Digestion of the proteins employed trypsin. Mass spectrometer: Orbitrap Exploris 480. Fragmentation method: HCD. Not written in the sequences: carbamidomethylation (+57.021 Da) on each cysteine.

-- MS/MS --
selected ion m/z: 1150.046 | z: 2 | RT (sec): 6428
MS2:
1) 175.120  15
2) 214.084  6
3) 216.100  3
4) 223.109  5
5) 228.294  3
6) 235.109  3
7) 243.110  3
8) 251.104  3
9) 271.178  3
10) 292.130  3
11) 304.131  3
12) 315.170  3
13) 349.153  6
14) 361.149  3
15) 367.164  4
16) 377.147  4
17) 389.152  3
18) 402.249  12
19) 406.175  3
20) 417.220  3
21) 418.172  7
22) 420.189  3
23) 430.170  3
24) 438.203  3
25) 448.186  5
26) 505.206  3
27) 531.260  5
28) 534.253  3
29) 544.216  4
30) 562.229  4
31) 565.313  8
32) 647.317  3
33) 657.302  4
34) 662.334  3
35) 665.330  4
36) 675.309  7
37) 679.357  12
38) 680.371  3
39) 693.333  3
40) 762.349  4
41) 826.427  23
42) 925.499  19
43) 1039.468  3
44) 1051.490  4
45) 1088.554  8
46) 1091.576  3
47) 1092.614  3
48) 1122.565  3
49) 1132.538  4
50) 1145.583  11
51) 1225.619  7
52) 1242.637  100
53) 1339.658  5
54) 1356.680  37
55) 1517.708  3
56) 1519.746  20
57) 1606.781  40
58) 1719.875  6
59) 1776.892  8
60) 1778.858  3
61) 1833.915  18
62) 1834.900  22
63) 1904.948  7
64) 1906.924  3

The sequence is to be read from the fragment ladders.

Converting the precursor at m/z 1150.046 (2+) to neutral mass gives 2298.077 Da.

y series, C-terminal residue first, counted from water plus a proton (19.018):
y1 175.120: +156.102 = R
y? 402.249: +227.129 = a mass that would fit A + R, or L/I + N, or Q + V
y? 565.313: +163.064 = Y
y? 679.357: +114.044 = N
y? 826.427: +147.070 = F
y? 925.499: +99.072 = V
y? 1088.554: +163.055 = Y
y? 1145.583: +57.029 = G
y? 1242.637: +97.054 = P
y? 1356.680: +114.043 = N
y? 1519.746: +163.066 = Y
y? 1606.781: +87.035 = S
y? 1719.875: +113.094 = L/I
y? 1776.892: +57.017 = G
y? 1833.915: +57.023 = G
y? 1904.948: +71.033 = A
Delta mass, final y ion to intact peptide (MH+): 394.14 = a stretch that the mass alone does not identify

What the steps support is (394.14 Da)AGGLSYNPGYVFNY(227.129 Da)R; they leave the rest open. L = Leu or Ile.

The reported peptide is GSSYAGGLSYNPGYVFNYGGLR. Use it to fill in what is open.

GSSY accounts for the 394.14 gap (calc. 394.149).
GGL accounts for the 227.129 gap (calc. 227.127).
Its calculated mass is 2298.071 Da, and the precursor gives 2298.077.

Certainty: 0.99
Fragment assignments: [(175.120, "y1"), (214.084, "b3-H2O"), (223.109, "SY-CO internal"), (235.109, "YA internal"), (251.104, "SY internal"), (271.178, "y2-NH3"), (292.130, "YAG internal"), (315.170, "GGLS internal"), (349.153, "YAGG internal"), (377.147, "b4-H2O"), (402.249, "y4"), (417.220, "PGYV internal"), (448.186, "b5-H2O"), (505.206, "b6-H2O"), (562.229, "b7-H2O"), (565.313, "y5"), (662.334, "y6-NH3"), (665.330, "a8"), (675.309, "b8-H2O"), (679.357, "y6"), (693.333, "b8"), (762.349, "b9-H2O"), (826.427, "y7"), (925.499, "y8"), (1088.554, "y9"), (1145.583, "y10"), (1225.619, "y11-NH3"), (1242.637, "y11"), (1339.658, "y12-NH3"), (1356.680, "y12"), (1519.746, "y13"), (1606.781, "y14"), (1719.875, "y15"), (1776.892, "y16"), (1833.915, "y17"), (1904.948, "y18")]